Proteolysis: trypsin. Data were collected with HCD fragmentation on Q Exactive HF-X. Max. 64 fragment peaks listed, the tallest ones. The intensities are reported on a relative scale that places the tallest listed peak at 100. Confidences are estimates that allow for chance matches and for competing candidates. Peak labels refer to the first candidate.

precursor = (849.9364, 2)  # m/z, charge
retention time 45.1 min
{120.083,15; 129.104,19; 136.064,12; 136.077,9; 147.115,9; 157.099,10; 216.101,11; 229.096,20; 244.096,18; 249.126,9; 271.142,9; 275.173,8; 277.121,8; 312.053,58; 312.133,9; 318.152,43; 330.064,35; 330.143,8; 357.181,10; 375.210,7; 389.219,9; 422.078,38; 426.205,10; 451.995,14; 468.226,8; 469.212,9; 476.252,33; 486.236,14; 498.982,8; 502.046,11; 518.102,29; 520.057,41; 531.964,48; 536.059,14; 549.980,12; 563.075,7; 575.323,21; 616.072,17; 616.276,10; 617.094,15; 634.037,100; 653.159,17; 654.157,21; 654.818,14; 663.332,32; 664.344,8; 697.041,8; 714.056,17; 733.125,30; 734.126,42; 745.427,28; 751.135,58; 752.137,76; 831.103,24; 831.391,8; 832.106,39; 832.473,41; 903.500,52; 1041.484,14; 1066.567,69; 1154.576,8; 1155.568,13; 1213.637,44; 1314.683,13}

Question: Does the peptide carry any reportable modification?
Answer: No modification to report.

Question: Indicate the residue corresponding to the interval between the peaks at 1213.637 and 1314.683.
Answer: Observed difference: 101.046. Matching residue: threonine (T). Residue mass: 101.048.

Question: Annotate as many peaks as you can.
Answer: 120.083 [Imm-F], 129.104 [a2], 136.077 [Imm-Y], 147.115 [y1], 157.099 [b2], 216.101 [internal ASG], 271.142 [b3], 275.173 [y3], 312.133 [internal NNT-H2O], 330.143 [internal NNT], 389.219 [y4], 468.226 [b5-H2O], 469.212 [b5-NH3], 476.252 [y5], 486.236 [b5], 575.323 [y6], 616.276 [b6-NH3], 745.427 [y8], 903.500 [y10], 1066.567 [y11], 1213.637 [y12], 1314.683 [y13]

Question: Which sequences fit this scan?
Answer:
1. GVNNTFYASGIVSNGAK [99%]

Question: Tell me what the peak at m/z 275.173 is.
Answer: What appears at m/z 275.173 is y3, namely the last 3 residues (GAK), charge 1+.

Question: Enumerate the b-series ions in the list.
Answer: b2, b3 and b5.

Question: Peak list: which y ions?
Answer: y1, y3, y4, y5, y6, y8, y10, y11, y12 and y13.

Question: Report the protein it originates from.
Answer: Putative hemin transport system permease protein HrtB (KII88_06095, A0AB35FZY4, Leuconostoc gelidum), residues 187 to 203; number of other genes with the same peptide: 2.